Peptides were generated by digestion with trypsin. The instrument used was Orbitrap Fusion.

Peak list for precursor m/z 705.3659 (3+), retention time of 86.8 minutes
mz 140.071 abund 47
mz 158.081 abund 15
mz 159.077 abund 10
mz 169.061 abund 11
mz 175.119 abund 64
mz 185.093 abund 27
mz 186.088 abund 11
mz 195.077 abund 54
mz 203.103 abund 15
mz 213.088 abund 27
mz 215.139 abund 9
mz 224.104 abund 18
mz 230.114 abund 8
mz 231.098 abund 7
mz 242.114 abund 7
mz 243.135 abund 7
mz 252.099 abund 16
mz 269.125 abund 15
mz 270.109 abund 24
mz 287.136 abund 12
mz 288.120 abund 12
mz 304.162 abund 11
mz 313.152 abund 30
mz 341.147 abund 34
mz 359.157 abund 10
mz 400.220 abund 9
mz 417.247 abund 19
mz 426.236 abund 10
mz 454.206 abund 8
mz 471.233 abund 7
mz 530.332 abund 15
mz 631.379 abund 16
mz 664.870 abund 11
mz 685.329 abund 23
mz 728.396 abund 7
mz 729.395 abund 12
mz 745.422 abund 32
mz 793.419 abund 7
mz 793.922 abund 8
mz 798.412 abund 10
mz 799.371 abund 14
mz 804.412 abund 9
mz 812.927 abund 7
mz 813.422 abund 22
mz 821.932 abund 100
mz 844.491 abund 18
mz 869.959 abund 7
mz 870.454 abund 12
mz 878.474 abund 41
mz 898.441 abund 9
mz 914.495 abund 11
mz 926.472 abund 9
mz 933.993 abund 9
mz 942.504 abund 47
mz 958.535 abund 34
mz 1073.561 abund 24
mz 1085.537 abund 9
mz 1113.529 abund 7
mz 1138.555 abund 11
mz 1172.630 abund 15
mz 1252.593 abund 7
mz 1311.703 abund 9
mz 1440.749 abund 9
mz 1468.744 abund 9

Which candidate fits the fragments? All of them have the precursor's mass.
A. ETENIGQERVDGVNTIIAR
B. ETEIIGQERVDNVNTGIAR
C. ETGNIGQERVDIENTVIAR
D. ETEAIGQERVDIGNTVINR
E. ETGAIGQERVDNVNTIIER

Answer E: ETGAIGQERVDNVNTIIER. Counting the matched b and y ions gives 4 for A, 3 for B, 4 for C, 3 for D and 19 for E.

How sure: 0.99
Peak assignments:
- 159.077: TG internal
- 175.119: y1
- 186.088: GQ internal
- 203.103: a2
- 213.088: b2-H2O
- 215.139: TI internal
- 230.114: TGA internal
- 231.098: b2
- 243.135: IE internal
- 270.109: b3-H2O
- 287.136: y2-NH3
- 288.120: b3
- 304.162: y2
- 341.147: b4-H2O
- 359.157: b4
- 400.220: y3-NH3
- 417.247: y3
- 471.233: GQER internal
- 530.332: y4
- 631.379: y5
- 664.870: y11++
- 728.396: y6-NH3
- 729.395: y12++
- 745.422: y6
- 793.419: y13++
- 793.922: y13++ isotope
- 812.927: y14-H2O++
- 813.422: y14-NH3++
- 821.932: y14++
- 844.491: y7
- 869.959: y15-NH3++
- 870.454: y15-NH3++ isotope
- 878.474: y15++
- 933.993: y17-NH3++
- 942.504: y17++
- 958.535: y8
- 1073.561: y9
- 1138.555: b11-H2O
- 1172.630: y10
- 1252.593: b12-H2O
- 1311.703: y11-NH3
- 1440.749: y12-NH3